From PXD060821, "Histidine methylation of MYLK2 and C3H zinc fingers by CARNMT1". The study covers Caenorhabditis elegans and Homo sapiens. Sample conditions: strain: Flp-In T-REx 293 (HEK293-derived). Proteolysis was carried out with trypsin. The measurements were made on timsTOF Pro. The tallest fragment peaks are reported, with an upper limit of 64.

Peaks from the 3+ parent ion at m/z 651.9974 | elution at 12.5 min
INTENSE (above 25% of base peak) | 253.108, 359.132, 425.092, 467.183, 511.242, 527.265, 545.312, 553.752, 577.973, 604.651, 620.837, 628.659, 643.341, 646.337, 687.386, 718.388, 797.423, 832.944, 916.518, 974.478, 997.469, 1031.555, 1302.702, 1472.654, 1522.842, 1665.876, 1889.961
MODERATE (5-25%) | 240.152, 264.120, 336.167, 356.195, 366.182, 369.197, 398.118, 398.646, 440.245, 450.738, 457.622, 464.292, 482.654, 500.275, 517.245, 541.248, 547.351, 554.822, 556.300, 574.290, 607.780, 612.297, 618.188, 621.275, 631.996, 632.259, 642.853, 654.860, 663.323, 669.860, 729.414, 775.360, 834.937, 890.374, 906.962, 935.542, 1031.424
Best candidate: AAM[Oxidation]AASPHAVDGNTVELKR
Assignment confidence: very likely, 90%
Precursor error: -1.8 ppm; Share of listed intensity explained: 18%; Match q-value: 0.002; Protein match: Heterogeneous nuclear ribonucleoprotein A0 (HNRNPA0, Q13151); Protein's organism: Homo sapiens; Observed mass: 1952.970 Da; Order not fixed by the main ion series: A1-M3, A5-S6, H8-V10, G12-R19
Identified fragments:
- y12++, 669.860
- y13++, 718.388
- y15++, 797.423
- y16++, 832.944
- y8+, 916.518
- b11-CH4SO+, 974.478
- y9+, 1031.555